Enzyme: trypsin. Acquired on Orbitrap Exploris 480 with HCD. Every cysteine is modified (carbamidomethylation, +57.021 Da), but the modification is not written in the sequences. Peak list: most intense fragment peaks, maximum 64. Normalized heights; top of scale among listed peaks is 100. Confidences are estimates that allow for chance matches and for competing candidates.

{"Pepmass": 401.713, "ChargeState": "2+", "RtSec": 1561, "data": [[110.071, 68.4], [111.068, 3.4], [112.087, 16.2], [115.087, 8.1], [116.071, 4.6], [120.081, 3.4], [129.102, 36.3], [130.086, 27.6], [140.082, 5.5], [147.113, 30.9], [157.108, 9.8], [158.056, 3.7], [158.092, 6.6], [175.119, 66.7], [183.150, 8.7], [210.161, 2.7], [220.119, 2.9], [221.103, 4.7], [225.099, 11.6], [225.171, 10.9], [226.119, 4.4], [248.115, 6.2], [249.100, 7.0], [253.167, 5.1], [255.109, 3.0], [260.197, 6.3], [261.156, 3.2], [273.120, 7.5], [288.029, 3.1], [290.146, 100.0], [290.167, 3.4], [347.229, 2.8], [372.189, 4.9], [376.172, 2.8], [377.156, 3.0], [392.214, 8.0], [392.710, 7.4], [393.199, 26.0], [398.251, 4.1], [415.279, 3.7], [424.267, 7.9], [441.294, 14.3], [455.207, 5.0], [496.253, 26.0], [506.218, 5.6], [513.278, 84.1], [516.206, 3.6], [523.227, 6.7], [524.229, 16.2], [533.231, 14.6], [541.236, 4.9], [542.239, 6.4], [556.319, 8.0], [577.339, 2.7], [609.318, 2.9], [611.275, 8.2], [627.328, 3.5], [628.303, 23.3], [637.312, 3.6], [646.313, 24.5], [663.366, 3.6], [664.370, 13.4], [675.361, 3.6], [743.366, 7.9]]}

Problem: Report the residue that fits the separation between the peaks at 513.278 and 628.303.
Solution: A gap of 115.025 fits aspartate (D), residue mass 115.027.

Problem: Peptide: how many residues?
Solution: It contains 7 residues.

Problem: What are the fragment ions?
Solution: 175.12 [y1] | 290.15 [y2] | 533.23 [y5] | 646.31 [y6] | 398.25 [b4] | 513.28 [b5] | 628.30 [b6] | 157.11 [y1-H2O] | 158.09 [y1-NH3] | 273.12 [y2-NH3] | 516.21 [y5-NH3] | 253.17 [b2-NH3] | 496.25 [b5-NH3] | 611.28 [b6-NH3] | 392.71 [parent-H2O^2+] | 393.20 [parent-NH3^2+] | 112.09 [imm R-NH3]

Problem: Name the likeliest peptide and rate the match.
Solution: RLAGDDR [firm]